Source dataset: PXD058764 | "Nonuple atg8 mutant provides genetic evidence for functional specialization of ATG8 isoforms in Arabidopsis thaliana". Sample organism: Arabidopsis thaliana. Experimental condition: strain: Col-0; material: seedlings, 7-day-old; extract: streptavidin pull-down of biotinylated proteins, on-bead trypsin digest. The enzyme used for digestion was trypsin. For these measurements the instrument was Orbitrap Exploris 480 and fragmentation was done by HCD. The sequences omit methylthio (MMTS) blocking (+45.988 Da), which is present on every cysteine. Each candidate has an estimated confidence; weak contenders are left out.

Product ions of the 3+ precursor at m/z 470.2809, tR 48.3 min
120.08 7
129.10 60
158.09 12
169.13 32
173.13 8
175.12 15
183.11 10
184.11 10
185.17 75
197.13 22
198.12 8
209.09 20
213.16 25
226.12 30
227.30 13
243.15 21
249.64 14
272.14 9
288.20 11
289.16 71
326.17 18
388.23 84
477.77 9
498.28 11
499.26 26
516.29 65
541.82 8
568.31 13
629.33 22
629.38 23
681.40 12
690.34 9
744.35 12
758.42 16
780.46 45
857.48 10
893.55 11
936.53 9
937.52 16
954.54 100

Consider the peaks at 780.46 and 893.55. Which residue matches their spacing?
With a residue mass of 113.08, leucine or isoleucine (L/I) matches the gap of 113.09.

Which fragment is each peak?
  175.12 y1 +R
  289.16 y3 +GG
  388.23 y4 +V
  516.29 y5 +Q
  629.38 y6 +I
  758.42 y7 +E
  857.48 y8 +V
  954.54 y9 +P
  477.77 y9^2+
  541.82 y10^2+ +K
  213.16 b2 +VL
  780.46 b7
  893.55 b8 +I
  158.09 y1-NH3
  272.14 y3-NH3
  499.26 y5-NH3
  936.53 y9-H2O
  937.52 y9-NH3
  185.17 a2
  169.13 int PV-CO
  197.13 int PV
  243.15 int NK
  326.17 int PVE

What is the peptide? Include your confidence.
VLNKPVEIQVGGR
Assignment confidence: firm